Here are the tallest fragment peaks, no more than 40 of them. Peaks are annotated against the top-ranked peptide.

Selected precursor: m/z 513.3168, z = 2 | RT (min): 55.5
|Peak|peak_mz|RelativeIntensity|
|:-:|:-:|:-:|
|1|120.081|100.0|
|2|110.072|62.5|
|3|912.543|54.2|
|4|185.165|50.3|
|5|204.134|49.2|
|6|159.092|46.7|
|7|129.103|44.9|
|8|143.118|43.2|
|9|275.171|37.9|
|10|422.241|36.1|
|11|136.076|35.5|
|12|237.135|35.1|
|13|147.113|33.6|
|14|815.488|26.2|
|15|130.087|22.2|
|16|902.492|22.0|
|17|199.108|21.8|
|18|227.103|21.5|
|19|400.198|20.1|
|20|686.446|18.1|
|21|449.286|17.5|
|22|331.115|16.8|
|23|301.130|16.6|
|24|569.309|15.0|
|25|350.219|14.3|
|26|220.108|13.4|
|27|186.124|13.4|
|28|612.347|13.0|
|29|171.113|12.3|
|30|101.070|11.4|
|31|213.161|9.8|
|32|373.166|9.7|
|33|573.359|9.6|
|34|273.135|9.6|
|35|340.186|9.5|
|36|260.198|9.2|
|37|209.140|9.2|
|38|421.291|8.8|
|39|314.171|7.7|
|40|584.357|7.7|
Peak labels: y1 +K 147.113; y2 +L 260.198; y5 +AEI 573.359; y6 +I 686.446; y7 +E 815.488; y8 +P 912.543; b3 +LPE 340.186; y1-H2O 129.103; y1-NH3 130.087
Best match: LPEIAEILK
Certainty: 0.99
Theoretical neutral mass: 1024.6168 Da
Precursor mass error: +2.1 ppm
Bonds covered: 6 of 8
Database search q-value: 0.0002
Source protein: phenylalanine--tRNA ligase (pheS, S5ZYM0)
Protein positions: 98-106
Stretches of unproven order: A5-I7
Probably co-isolated: VIVHYLNQFFAGK/3 at m/z 512.62, with y2 204.134; b2 213.161; y3 275.171; y4 422.241; b4 449.286; y5 569.309; b5 612.347

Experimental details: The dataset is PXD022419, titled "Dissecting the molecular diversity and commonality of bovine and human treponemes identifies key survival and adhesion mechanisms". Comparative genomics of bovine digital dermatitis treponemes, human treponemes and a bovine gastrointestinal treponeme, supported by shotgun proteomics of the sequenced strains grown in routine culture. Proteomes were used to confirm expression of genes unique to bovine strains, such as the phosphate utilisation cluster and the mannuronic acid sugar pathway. Sample conditions: organism: Treponema pedis; material: cell pellet. Protein cleavage by trypsin. MS instrument: Q Exactive.